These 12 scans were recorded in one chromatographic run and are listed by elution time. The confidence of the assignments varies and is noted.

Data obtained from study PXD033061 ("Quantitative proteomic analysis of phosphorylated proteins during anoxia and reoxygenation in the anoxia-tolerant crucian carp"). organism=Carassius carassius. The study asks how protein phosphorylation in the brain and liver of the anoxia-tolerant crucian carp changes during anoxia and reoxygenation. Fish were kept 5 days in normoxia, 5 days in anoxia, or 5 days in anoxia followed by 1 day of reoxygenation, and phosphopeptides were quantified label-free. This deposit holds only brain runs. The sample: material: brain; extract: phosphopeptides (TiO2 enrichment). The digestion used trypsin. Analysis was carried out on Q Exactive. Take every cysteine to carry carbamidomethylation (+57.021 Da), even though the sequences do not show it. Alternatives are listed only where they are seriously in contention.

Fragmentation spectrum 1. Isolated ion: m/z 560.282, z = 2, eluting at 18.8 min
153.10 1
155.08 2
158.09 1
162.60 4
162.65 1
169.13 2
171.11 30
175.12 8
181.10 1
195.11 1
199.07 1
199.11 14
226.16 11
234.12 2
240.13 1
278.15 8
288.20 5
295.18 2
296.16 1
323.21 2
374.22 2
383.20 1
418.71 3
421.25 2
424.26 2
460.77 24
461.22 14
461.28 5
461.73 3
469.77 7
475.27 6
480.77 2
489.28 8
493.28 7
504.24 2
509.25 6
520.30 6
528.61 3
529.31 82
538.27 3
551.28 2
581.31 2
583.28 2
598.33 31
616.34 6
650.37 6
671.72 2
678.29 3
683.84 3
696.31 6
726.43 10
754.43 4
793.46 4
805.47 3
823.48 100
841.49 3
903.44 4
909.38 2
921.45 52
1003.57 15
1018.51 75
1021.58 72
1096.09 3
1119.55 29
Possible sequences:
#1 TPPKS(ph)PGSLR (very strong, 99%)
Fragment ions: 155.08 is internal PG, 158.09 is y1-NH3, 171.11 is a2, 175.12 is y1, 181.10 is b2-H2O, 195.11 is internal PP, 199.11 is b2, 226.16 is internal PK, 278.15 is b3-H2O, 288.20 is y2, 296.16 is b3, 323.21 is internal PPK, 424.26 is b4, 460.77 is y9-H3PO4^2, 493.28 is b5-H3PO4, 529.31 is y5, 551.28 is parent-H2O^2, 598.33 is y6-H3PO4, 678.29 is y6-H2O, 696.31 is y6, 726.43 is y7-H3PO4, 823.48 is y8-H3PO4, 903.44 is y8-H2O, 921.45 is y8, 1018.51 is y9, 1119.55 is parent

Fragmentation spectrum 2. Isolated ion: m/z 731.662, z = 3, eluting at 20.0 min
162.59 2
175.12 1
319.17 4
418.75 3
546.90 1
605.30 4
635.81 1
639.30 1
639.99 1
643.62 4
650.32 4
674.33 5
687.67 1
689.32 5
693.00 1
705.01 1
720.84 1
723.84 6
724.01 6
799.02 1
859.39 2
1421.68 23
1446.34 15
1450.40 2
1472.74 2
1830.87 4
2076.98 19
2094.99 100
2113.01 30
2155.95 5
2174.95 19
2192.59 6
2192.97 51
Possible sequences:
#1 YTPSRS(ph)PQTYSRPGSESGR (moderate, 80%)
#2 something else (very weak, 20%)
Fragment ions: 175.12 is y1, 319.17 is y3, 643.62 is y17^3, 674.33 is b6-H3PO4, 689.32 is y7, 1421.68 is y13, 1830.87 is y17-H3PO4, 2192.97 is parent

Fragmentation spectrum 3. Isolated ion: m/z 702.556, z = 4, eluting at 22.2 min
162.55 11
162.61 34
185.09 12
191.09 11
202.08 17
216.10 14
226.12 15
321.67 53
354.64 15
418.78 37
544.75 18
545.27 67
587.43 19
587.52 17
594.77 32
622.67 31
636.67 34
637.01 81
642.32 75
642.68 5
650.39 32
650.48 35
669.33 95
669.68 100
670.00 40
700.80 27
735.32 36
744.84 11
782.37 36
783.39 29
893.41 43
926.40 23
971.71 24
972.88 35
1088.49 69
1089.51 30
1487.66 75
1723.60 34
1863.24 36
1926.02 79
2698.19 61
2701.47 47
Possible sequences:
#1 SAAPRPPSGHDDPDSPSQQAS(ph)PPESGR (weak, 55%)
#2 something else (weak, 45%)
Fragment ions: 216.10 is y4-NH3^2, 321.67 is y6^2, 545.27 is y5, 594.77 is b12^2, 642.32 is y6, 700.80 is b14^2, 735.32 is b15-H2O^2, 782.37 is y8-H3PO4, 1487.66 is b15

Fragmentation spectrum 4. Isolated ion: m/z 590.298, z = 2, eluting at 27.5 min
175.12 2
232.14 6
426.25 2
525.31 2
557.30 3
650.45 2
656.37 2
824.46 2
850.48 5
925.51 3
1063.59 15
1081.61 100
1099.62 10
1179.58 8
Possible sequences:
#1 RTVS(ph)VPVEGR (strong, 90%)
#2 RT(ph)VSVPVEGR (very weak, 10%)
Fragment ions (first sequence): 175.12 is y1, 232.14 is y2, 426.25 is b4-H3PO4, 525.31 is b5-H3PO4, 557.30 is y5, 656.37 is y6, 824.46 is y8-H3PO4, 850.48 is b8-H3PO4, 925.51 is y9-H3PO4, 1179.58 is parent

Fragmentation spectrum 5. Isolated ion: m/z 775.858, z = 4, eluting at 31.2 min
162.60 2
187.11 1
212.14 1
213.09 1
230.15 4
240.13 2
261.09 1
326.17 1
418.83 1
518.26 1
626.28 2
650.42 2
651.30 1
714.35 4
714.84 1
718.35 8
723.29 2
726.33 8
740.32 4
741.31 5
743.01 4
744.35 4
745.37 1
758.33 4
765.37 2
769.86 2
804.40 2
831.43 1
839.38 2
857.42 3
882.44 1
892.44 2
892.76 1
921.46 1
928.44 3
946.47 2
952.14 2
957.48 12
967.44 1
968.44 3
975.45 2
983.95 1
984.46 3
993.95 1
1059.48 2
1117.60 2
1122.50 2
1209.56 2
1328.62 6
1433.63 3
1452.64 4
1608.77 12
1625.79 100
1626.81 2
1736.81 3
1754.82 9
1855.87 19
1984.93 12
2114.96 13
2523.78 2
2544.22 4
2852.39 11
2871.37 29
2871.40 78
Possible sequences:
#1 QKGEAEEVQMDTEPTVQNEGRPEEQNK (strong, 90%)
Fragment ions: 240.13 is b2-NH3, 518.26 is y4, 626.28 is b6-NH3, 714.35 is y12^2, 726.33 is y6-H2O, 744.35 is y6, 804.40 is y14-H2O^2, 882.44 is y7-H2O, 928.44 is y16^2, 957.48 is y8, 1328.62 is y11, 1608.77 is y14-NH3, 1625.79 is y14, 1736.81 is y15-H2O, 1754.82 is y15, 1855.87 is y16

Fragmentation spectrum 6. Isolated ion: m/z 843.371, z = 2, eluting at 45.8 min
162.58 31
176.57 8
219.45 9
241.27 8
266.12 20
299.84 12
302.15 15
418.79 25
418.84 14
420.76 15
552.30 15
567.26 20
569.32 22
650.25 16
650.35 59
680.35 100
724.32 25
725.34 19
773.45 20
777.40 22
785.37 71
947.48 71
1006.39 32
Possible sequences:
#1 IMGLHQPST(ph)PTHSAE (weak, 50%)
#2 IMGLHQPSTPTHS(ph)AE (very weak, 15%)
#3 IMGLHQPS(ph)TPTHSAE (very weak, 15%)
#4 IMGLHQPSTPT(ph)HSAE (very weak, 10%)
Fragment ions (first sequence): 266.12 is internal HQ, 302.15 is b3, 552.30 is b5, 680.35 is b6, 724.32 is y7-H3PO4, 777.40 is b7, 947.48 is b9-H3PO4, 1006.39 is y9

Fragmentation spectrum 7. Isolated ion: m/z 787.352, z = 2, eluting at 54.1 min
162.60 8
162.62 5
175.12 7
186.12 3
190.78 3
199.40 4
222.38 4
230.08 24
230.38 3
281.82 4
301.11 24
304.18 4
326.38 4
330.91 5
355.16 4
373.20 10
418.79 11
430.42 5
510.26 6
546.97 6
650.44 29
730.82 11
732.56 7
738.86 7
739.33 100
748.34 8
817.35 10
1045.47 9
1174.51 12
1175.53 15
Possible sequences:
#1 DNAVEFDCIHPEK (very strong, 99%)
Fragment ions: 230.08 is b2, 301.11 is b3, 373.20 is y3, 510.26 is y4, 1045.47 is y8, 1174.51 is y9, 1175.53 is y9 13C

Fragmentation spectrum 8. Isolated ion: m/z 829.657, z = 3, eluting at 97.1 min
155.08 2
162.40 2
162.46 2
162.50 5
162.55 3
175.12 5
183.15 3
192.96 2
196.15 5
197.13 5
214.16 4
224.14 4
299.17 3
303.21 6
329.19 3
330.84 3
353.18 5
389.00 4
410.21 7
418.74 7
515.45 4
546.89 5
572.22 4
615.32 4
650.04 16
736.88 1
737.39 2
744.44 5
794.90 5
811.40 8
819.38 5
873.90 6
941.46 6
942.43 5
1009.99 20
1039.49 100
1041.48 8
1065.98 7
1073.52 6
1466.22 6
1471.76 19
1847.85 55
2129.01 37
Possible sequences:
#1 GPGYES(ph)DEEMCLPMTYDEKR (weak, 50%)
#2 GPGY(ph)ESDEEMCLPMTYDEKR (weak, 40%)
Fragment ions (first sequence): 155.08 is b2, 175.12 is y1, 303.21 is y2, 811.40 is y6, 1039.49 is y8

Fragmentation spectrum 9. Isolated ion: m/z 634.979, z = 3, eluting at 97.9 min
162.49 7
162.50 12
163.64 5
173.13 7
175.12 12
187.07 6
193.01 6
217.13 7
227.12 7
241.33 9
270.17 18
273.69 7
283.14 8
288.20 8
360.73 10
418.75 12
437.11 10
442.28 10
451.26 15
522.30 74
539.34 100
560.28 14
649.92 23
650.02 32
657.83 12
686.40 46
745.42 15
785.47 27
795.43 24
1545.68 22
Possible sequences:
#1 GGGGSDRAPS(ph)PVVFPGLPR (strong, 90%)
Fragment ions: 175.12 is y1, 270.17 is y5^2, 442.28 is y4, 522.30 is y5-NH3, 539.34 is y5, 560.28 is b13-H3PO4^2, 686.40 is y6, 745.42 is y14-H3PO4^2, 785.47 is y7

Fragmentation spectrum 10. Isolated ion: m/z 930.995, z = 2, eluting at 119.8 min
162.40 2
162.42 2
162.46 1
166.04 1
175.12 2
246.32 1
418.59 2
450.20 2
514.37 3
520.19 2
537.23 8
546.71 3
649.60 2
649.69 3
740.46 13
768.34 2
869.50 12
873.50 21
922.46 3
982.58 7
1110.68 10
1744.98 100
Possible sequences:
#1 QIS(ph)QDVKLEPEILLR (strong, 90%)
Fragment ions: 175.12 is y1, 514.37 is y4, 740.46 is y6, 869.50 is y7, 922.46 is parent-NH3^2, 982.58 is y8, 1110.68 is y9

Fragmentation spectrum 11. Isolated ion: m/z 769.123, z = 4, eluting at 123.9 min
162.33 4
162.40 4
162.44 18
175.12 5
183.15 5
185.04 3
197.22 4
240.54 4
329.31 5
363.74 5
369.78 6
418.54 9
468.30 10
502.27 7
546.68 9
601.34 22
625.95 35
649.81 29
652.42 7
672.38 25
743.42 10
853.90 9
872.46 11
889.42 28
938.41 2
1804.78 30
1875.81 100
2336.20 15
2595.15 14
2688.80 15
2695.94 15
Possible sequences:
#1 SQSKGS(ph)VTQAHLEEAGNAIAAAEAAVQQAR (very weak, 25%)
#2 SQS(ph)KGSVTQAHLEEAGNAIAAAEAAVQQAR (very weak, 25%)
#3 S(ph)QSKGSVTQAHLEEAGNAIAAAEAAVQQAR (very weak, 20%)
#4 SQSKGSVT(ph)QAHLEEAGNAIAAAEAAVQQAR (very weak, 15%)
Fragment ions (first sequence): 175.12 is y1, 502.27 is y4, 601.34 is y5, 625.95 is b18^3, 672.38 is y6, 743.42 is y7, 853.90 is b17-H3PO4^2, 872.46 is y8, 889.42 is b18-H3PO4^2, 938.41 is b18^2, 1804.78 is b17, 1875.81 is b18

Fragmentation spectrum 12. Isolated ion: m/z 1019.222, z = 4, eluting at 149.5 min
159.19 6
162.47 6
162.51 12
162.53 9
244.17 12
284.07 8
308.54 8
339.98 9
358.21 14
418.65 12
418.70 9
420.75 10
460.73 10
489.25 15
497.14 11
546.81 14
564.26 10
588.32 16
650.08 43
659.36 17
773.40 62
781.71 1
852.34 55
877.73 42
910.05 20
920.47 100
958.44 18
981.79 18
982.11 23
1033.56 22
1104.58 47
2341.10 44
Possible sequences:
#1 (ac)-MDPSQHNPPAGHQIVHVRGDS(ph)ETDLEALFNAVMNPK (weak, 55%)
#2 (ac)-MDPSQHNPPAGHQIVHVRGDSET(ph)DLEALFNAVMNPK (very weak, 30%)
#3 something else (very weak, 15%)
Fragment ions (first sequence): 244.17 is y2, 358.21 is y3, 460.73 is y8^2, 489.25 is y4, 564.26 is internal PSQHN, 588.32 is y5, 659.36 is y6, 773.40 is y7, 852.34 is b7, 910.05 is b24^3, 920.47 is y8, 1033.56 is y9, 1104.58 is y10